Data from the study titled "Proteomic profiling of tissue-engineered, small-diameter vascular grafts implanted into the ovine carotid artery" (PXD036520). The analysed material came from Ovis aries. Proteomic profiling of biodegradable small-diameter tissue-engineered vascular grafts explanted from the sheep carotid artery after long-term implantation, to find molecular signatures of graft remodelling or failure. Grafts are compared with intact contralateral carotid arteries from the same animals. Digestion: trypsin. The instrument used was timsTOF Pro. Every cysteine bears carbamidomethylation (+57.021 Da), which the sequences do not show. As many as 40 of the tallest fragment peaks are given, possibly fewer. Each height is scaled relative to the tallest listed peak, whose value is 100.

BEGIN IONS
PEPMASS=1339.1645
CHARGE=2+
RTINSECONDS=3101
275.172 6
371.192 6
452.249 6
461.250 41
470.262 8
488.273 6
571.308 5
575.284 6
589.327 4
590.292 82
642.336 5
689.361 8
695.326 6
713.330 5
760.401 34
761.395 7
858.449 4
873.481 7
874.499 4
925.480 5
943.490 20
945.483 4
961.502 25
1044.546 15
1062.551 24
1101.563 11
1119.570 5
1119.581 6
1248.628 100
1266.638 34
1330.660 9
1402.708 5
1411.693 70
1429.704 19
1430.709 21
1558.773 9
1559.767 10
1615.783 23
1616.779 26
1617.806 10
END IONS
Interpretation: STLSVTCLVTGFYPDYIAVEWQK (near certain, 99%)
Modified residues: only the fixed ones
Mass error: -0.0 ppm
Share of listed intensity explained: 90%
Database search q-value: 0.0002
Ions assigned: y2 = 275.17; b4-H2O = 371.19; y3 = 461.25; b5-H2O = 470.26; b5 = 488.27; b6-H2O = 571.31; b6 = 589.33; y4 = 590.29; y5 = 689.36; y6 = 760.40; y7 = 873.48; b9-H2O = 943.49; b9 = 961.50; b10-H2O = 1044.55; b10 = 1062.55; b11-H2O = 1101.56; b11 = 1119.57; y10 = 1248.63; b12 = 1266.64; precursor-NH3++ = 1330.66; y11 = 1411.69; b13 = 1429.70; b13 isotope = 1430.71; y12 = 1558.77; y12 isotope = 1559.77; y13 = 1615.78; y13 isotope = 1616.78